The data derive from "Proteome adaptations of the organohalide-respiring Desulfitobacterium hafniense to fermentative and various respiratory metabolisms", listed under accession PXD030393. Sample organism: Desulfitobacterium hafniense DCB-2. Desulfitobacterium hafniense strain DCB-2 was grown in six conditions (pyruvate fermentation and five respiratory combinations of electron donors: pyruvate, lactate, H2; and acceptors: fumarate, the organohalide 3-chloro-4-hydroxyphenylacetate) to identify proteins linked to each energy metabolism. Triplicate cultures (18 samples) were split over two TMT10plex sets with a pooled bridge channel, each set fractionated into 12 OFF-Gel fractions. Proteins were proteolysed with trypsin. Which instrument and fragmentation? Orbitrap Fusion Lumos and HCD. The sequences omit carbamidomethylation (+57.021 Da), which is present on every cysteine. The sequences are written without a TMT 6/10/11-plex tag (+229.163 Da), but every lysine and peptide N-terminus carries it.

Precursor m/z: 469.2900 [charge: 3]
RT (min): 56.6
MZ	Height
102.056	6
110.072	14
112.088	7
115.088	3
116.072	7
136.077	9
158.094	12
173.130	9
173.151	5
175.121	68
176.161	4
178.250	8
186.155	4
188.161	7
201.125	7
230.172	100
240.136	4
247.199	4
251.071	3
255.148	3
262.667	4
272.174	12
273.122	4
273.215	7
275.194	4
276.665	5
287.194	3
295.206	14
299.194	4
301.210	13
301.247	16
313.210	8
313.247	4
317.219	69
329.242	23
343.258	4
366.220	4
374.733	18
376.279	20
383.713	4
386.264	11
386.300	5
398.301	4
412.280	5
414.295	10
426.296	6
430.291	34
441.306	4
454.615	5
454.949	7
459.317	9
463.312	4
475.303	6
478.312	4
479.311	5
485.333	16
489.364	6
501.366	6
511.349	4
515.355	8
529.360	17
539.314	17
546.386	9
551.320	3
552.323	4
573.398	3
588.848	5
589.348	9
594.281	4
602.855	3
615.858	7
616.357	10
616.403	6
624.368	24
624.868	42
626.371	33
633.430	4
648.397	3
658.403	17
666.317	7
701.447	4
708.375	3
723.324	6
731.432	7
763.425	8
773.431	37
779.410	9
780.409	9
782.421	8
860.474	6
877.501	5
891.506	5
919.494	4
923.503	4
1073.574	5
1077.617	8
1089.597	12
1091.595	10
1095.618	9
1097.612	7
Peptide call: VTVEDTKR
Assignment confidence: 99%
Alternative assignments: -
Mods: only the fixed ones
Chemical formula: C55[13C]8H110N14[15N]2O19
Error: +9.9 ppm
Share of listed intensity explained: 47%
Backbone bonds with an ion: 6 of 7
Organism: Desulfitobacterium hafniense
Measured neutral mass: 1404.848 Da
Annotated peaks: 102.056 -> immonium E, 112.088 -> immonium R-17, 158.094 -> y1-17, 175.121 -> y1, 230.172 -> intact tag, 301.247 -> a1, 317.219 -> y3^2, 329.242 -> b1, 366.220 -> y4-17^2, 374.733 -> y4^2, 412.280 -> b2-18, 430.291 -> b2, 501.366 -> a3, 511.349 -> b3-18, 515.355 -> y2-17, 529.360 -> b3, 539.314 -> y7^2, 616.403 -> y3-17, 633.430 -> y3, 658.403 -> b4, 731.432 -> y4-17, 773.431 -> b5, 860.474 -> y5-17, 877.501 -> y5, 1077.617 -> y7